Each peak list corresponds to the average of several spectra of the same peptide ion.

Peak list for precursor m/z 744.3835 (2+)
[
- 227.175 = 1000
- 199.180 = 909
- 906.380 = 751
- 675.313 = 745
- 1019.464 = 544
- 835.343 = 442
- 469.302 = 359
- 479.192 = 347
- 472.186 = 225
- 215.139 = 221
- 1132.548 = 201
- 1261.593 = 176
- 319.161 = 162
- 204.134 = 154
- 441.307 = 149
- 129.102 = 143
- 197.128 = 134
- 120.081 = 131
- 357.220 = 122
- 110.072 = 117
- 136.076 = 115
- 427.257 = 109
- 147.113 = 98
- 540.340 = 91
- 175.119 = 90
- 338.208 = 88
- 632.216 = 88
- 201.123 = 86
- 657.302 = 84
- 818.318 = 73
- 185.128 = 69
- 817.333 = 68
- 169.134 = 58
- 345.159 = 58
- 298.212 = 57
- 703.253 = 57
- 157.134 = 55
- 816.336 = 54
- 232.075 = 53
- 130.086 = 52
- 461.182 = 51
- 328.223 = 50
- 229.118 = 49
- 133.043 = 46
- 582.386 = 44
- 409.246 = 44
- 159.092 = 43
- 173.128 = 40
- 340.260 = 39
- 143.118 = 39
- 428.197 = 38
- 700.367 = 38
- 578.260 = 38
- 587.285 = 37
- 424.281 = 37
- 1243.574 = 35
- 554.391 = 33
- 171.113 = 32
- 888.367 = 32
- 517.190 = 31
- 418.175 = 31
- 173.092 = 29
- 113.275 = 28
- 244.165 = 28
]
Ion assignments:
  147.113 y1
  204.134 y2
  319.161 y3
  479.192 y4
  578.260 y5
  675.313 y6
  835.343 y7
  418.175 y7^2
  906.380 y8
  1019.464 y9
  1132.548 y10
  1261.593 y11
  227.175 b2
  469.302 b4
  582.386 b5
  129.102 y1-18
  130.086 y1-17
  461.182 y4-18
  818.318 y7-17
  1243.574 y11-18
  338.208 b3-18
  199.180 a2
  328.223 a3
  441.307 a4
  554.391 a5
  157.134 IA-28 internal
  169.134 PV-28 internal
  185.128 IA internal
  197.128 PV internal
  232.075 AC(cam) internal
  298.212 IIA internal
  345.159 IAC(cam) internal
  427.257 EIIA internal
  428.197 AC(cam)PV internal
  472.186 PVC(cam)N(deam) internal
  517.190 C(cam)PVC(cam) internal
  133.043 immonium C(cam)
Proposed peptides:
#1 LLEIIAC(cam)PVC(cam)N(deam)GK (99%)
PTMs: carbamidomethylation on C7, carbamidomethylation on C10 and deamidation on N11
Elemental formula: C64H110N16O20S2
Monoisotopic mass: 1486.7524 Da
Cleavages seen: 11 of 12
Taxon: Escherichia coli
Order not shown by the fragments: none

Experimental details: The sample material stems from Escherichia coli. The fragmentation method was HCD.